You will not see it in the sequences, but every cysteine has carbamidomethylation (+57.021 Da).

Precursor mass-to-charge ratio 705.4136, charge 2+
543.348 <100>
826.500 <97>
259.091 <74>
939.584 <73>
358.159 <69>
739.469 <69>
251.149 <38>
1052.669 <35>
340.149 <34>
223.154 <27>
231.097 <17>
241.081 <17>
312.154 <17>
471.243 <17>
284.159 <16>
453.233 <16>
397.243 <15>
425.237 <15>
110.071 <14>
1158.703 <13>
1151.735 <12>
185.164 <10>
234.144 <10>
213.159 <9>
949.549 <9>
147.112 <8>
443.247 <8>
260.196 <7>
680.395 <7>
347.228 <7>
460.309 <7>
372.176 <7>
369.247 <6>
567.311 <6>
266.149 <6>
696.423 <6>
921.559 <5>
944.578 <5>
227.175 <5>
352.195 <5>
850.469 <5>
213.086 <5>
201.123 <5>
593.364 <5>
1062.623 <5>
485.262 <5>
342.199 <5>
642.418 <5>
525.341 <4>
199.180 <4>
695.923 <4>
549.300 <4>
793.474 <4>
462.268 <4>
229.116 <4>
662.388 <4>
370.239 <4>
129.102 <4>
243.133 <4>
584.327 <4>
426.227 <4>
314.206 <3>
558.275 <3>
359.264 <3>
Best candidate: EEVILSPVPSVLK
Conf.: confident
Mods: none | Formula: C65H112N14O20 | Monoisotopic mass: 1408.8177 Da | Mass error: -3.6 ppm | Backbone bonds with an ion: 10 of 12 | Stretches of unproven order: P9-S10
What each peak is: y5 = 543.348 | y8 = 826.500 | b2 = 259.091 | y9 = 939.584 | b3 = 358.159 | y7 = 739.469 | y10 = 1052.669 | b3-H2O = 340.149 | a2 = 231.097 | b2-H2O = 241.081 | b4 = 471.243 | SPV internal = 284.159 | b4-H2O = 453.233 | LSPV internal = 397.243 | y11 = 1151.735 | VI-CO internal = 185.164 | VI internal = 213.159 | y1 = 147.112 | a4 = 443.247 | y2 = 260.196 | SPV-H2O internal = 266.149 | IL internal = 227.175 | LS internal = 201.123 | PVPSVL internal = 593.364 | EVI internal = 342.199 | y6 = 642.418 | y5-H2O = 525.341 | IL-CO internal = 199.180 | EV internal = 229.116 | y7^2+ = 370.239 | y1-H2O = 129.102 | b5 = 584.327 | ILS internal = 314.206 | y3 = 359.264

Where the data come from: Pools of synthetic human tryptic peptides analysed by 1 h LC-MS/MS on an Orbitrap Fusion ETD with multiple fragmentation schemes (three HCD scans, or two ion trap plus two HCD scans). Conditions of this sample: run type: standard. How were the ions fragmented? By HCD. Material: synthetic peptides.